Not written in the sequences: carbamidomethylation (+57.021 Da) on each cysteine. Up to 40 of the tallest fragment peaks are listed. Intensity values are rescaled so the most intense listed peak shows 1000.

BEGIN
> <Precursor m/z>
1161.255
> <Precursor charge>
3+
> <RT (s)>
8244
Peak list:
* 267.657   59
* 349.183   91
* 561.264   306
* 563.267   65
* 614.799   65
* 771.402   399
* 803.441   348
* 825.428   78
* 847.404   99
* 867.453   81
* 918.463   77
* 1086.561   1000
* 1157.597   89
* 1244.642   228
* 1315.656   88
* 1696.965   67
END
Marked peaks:
  349.183 y3 +SSR
  561.264 y5 +PD
  771.402 y7 +PI
  918.463 y8 +F
  1086.561 y10 +PA
  1157.597 y11 +A
  1315.656 y13 +AS
First choice: LNTDATAEGLNTVAPVSPSQSLASAPAFPIPDSSR (prob. 60%)
Observed mass: 3480.743 Da

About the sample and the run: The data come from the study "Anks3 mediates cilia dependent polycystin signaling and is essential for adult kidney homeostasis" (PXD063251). The biological material was derived from Mus musculus. Anti-Anks3 immunoprecipitation with Protein G magnetic beads; SDS-PAGE, 75 kDa band excised, in-gel reduction, alkylation and trypsin digestion; nanoACQUITY C18 nanoLC, Orbitrap HCD MS/MS, label-free quantitation, triplicate injections. Conditions of this sample: strain: Pkd1 flox/flox; Pax8rtTA; TetOCre; material: primary kidney cell culture; extract: anti-Anks3 immunoprecipitate, 75 kDa gel band. Protein cleavage by trypsin. MS/MS acquired on Q Exactive Plus.